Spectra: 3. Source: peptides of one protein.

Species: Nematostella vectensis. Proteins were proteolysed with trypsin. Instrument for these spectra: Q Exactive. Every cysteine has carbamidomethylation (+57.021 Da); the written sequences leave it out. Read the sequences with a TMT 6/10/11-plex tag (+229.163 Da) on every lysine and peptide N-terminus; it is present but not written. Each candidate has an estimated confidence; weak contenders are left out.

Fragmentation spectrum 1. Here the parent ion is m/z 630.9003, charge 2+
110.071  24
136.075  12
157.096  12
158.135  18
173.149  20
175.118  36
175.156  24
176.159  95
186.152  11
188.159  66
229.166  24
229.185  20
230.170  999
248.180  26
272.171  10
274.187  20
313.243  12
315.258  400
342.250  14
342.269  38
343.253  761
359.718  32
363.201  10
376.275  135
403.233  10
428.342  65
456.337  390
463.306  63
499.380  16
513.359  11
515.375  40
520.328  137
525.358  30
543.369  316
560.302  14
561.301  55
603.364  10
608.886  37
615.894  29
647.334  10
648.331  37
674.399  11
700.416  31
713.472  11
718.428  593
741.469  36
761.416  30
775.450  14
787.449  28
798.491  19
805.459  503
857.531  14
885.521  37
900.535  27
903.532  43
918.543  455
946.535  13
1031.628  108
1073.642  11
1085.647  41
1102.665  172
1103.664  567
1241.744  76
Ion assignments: 230.17 [cleaved tag] | 315.26 [a1] | 343.25 [b1] | 359.72 [y5++] | 376.28 [y1] | 403.23 [y6++] | 428.34 [a2] | 456.34 [b2] | 463.31 [y2] | 515.38 [a3] | 520.33 [y3] | 525.36 [b3-H2O] | 543.37 [b3] | 603.36 [y4-H2O] | 700.42 [y5-H2O] | 713.47 [a5] | 718.43 [y5] | 741.47 [b5] | 787.45 [y6-H2O] | 798.49 [b6] | 805.46 [y6] | 857.53 [a7] | 885.52 [b7] | 900.54 [y7-H2O] | 918.54 [y7]
Matches:
  IISPTGSK 0.99

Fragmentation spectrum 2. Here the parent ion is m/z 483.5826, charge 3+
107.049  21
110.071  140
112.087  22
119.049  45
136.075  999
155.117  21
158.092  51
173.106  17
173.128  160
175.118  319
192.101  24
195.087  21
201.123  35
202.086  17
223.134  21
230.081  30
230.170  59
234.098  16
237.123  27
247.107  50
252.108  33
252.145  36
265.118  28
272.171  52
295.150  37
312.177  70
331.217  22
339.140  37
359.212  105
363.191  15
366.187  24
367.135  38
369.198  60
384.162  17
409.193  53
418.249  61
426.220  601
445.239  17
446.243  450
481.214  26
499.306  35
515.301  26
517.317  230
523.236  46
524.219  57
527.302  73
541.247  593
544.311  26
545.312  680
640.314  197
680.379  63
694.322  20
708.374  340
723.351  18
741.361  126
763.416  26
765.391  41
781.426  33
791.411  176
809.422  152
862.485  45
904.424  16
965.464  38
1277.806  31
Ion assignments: 110.07 [H immonium] | 112.09 [R-NH3 immonium] | 136.08 [Y immonium] | 158.09 [y1-NH3] | 173.13 [int. TV-CO] | 175.12 [y1] | 195.09 [int. GH] | 201.12 [int. TV] | 230.17 [cleaved tag] | 237.12 [int. YT-CO] | 247.11 [int. YT-H2O] | 252.11 [int. GGH] | 265.12 [int. YT] | 295.15 [y2-NH3] | 312.18 [y2] | 331.22 [a1] | 359.21 [b1] | 367.14 [int. DGGH] | 369.20 [y3] | 409.19 [y4-NH3] | 418.25 [a2] | 426.22 [y4] | 446.24 [b2] | 517.32 [a3] | 523.24 [y5-H2O] | 524.22 [y5-NH3] | 527.30 [b3-H2O] | 541.25 [y5] | 545.31 [b3] | 640.31 [y6] | 680.38 [a4] | 708.37 [b4] | 723.35 [y7-H2O] | 741.36 [y7] | 781.43 [a5] | 791.41 [b5-H2O] | 809.42 [b5] | 904.42 [y8]
Matches:
  ESVYTVDGGHR 0.99

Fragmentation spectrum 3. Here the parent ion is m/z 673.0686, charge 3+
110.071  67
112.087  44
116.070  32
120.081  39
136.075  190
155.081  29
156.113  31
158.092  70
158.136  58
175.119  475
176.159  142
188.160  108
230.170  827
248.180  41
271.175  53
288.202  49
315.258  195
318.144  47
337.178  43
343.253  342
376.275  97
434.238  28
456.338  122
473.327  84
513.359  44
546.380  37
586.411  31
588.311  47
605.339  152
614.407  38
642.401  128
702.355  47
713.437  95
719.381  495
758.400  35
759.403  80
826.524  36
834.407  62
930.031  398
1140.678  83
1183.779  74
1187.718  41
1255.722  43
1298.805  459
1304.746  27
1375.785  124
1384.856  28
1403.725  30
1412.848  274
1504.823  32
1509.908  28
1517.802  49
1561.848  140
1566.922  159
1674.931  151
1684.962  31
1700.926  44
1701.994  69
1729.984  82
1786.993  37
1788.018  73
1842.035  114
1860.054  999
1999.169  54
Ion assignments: 112.09 [R-NH3 immonium] | 136.08 [Y immonium] | 155.08 [int. PG] | 158.09 [y1-NH3] | 175.12 [y1] | 230.17 [cleaved tag] | 271.18 [y2-NH3] | 288.20 [y2] | 315.26 [a1] | 318.14 [int. PGY] | 343.25 [b1] | 434.24 [y3-NH3] | 456.34 [b2] | 513.36 [b3] | 588.31 [y5-NH3] | 605.34 [y5] | 614.41 [a4] | 642.40 [b4] | 702.36 [y6-NH3] | 713.44 [b5] | 719.38 [y6] | 826.52 [b6] | 834.41 [y7] | 1183.78 [b7] | 1298.81 [b8] | 1304.75 [y9] | 1375.79 [y10] | 1384.86 [a9] | 1412.85 [b9] | 1504.82 [y11] | 1509.91 [b10] | 1561.85 [y12] | 1566.92 [b11] | 1674.93 [y13] | 1701.99 [a12] | 1729.98 [b12]
Matches:
  LLGEALKDNPGYLR 0.99

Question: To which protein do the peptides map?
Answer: Prohibitin (NEMVEDRAFT_v1g242223, A7S1L7).

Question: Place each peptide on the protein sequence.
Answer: ESVYTVDGGHR (38-48), IISPTGSK (89-96), LLGEALKDNPGYLR (236-249).

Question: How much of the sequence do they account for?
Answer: Coverage by residue: 33 of 297 (11%).